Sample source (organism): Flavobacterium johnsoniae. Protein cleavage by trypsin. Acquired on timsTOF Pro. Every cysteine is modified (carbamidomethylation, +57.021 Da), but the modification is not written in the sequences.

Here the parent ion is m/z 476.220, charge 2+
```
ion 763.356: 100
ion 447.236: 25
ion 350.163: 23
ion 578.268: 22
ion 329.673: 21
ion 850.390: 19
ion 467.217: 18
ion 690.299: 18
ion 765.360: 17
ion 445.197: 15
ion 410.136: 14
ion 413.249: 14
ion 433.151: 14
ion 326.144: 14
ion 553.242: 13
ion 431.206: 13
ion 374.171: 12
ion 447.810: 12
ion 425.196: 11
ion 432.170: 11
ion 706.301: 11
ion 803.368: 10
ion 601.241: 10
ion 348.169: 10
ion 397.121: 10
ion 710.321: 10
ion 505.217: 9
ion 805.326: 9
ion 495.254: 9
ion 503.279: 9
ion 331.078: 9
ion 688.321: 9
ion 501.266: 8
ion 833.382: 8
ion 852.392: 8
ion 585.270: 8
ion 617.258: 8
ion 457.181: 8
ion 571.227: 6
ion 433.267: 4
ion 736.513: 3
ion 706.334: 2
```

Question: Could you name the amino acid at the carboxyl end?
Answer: Lysine, symbol K.

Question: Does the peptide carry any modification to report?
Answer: None to report.

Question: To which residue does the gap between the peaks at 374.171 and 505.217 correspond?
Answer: The difference is 131.046, which corresponds to methionine (M), residue mass 131.040.

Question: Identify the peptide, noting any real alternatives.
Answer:
1) TSGQMWNK: 99%

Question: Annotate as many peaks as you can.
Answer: {"y3": 447.24, "y4": 578.27, "y5": 706.33, "y6": 763.36, "y7": 850.39, "b4": 374.17, "b5": 505.22, "b7": 805.33, "p-H2O^2+": 467.22, "internal MWN": 432.17}

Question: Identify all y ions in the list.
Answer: y3, y4, y5, y6 and y7.

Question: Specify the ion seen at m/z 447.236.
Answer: The peak at m/z 447.236 is y3: the last 3 residues (WNK), charge 1+.

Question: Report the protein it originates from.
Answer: Isocitrate dehydrogenase [NADP] (BKM63_11980, A0A1J7BRF2), residues 358 to 365; it is shared, with other genes numbering 1.

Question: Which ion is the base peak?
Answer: The ion y6 accounts for m/z 763.356: the last 6 residues (GQMWNK), charge 1+.